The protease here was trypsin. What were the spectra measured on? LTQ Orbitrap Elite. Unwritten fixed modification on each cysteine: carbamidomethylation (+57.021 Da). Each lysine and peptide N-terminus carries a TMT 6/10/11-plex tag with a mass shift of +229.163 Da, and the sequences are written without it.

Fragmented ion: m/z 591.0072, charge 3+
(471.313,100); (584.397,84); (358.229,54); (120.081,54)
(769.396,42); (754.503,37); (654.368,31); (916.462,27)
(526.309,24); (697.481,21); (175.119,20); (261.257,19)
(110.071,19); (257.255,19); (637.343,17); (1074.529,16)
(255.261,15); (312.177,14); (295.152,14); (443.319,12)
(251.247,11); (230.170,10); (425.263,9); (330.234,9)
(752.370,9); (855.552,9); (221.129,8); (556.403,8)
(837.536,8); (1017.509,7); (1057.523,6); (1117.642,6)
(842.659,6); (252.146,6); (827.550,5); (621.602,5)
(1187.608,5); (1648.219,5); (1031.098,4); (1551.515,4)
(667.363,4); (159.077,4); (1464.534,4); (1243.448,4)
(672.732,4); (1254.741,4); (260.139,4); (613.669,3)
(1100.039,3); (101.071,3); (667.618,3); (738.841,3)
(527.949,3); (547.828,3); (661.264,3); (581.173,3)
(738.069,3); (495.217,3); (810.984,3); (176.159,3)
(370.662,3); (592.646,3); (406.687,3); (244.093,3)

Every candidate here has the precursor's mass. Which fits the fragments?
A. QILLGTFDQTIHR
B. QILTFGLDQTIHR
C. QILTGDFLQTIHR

A = QILLGTFDQTIHR. Matched b and y ions per candidate: 17 for A, 11 for B and 10 for C.

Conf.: almost certain
Explained peaks:
- 101.07: immonium Q
- 110.07: immonium H
- 120.08: immonium F
- 159.08: GT internal
- 175.12: y1
- 230.17: cleaved tag
- 244.09: DQ internal
- 295.15: y2-17
- 312.18: y2
- 330.23: a1
- 358.23: b1
- 425.26: y3
- 443.32: a2
- 471.31: b2
- 526.31: y4
- 556.40: a3
- 584.40: b3
- 637.34: y5-17
- 654.37: y5
- 697.48: b4
- 752.37: y6-17
- 754.50: b5
- 769.40: y6
- 827.55: a6
- 837.54: b6-18
- 855.55: b6
- 916.46: y7
- 1017.51: y8
- 1074.53: y9
- 1117.64: b8
- 1187.61: y10